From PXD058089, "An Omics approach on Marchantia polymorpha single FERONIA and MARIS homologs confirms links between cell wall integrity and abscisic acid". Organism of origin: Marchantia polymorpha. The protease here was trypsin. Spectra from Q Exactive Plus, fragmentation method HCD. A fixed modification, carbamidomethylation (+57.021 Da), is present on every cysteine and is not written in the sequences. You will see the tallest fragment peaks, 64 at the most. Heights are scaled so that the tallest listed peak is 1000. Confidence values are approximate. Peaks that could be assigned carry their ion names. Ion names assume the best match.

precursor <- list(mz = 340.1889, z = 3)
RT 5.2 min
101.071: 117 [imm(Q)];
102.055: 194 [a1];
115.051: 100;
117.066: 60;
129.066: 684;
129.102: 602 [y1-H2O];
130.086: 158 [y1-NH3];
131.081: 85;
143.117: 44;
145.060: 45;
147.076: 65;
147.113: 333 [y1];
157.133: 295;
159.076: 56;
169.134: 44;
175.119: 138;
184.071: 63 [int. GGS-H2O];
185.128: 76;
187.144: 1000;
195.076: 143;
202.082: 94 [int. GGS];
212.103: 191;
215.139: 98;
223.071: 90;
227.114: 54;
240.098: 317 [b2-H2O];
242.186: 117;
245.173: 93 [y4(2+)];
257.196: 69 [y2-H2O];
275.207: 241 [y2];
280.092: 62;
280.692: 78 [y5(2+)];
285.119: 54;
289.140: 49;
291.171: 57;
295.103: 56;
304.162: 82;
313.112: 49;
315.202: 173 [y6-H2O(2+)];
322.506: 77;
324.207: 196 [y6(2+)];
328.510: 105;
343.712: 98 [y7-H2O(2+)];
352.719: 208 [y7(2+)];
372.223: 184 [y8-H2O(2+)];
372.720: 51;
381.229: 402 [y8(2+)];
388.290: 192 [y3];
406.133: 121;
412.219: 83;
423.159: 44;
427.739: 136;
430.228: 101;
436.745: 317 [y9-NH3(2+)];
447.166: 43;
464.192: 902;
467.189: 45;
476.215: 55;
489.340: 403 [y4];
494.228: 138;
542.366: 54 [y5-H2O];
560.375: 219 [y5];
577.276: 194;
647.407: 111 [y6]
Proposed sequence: EQGGSATLKK
Chance of being right: 99%
Modifications: none
Calculated monoisotopic mass: 1017.5455 Da
Mass error: -0.6 ppm
Cleavages seen: 8 of 9
Protein: Uridine 5'-monophosphate synthase (AXG93_977s1020, A0A176WBH2)
Protein positions: 151-160
Organism: Marchantia polymorpha
Order taken from the database: E1-Q2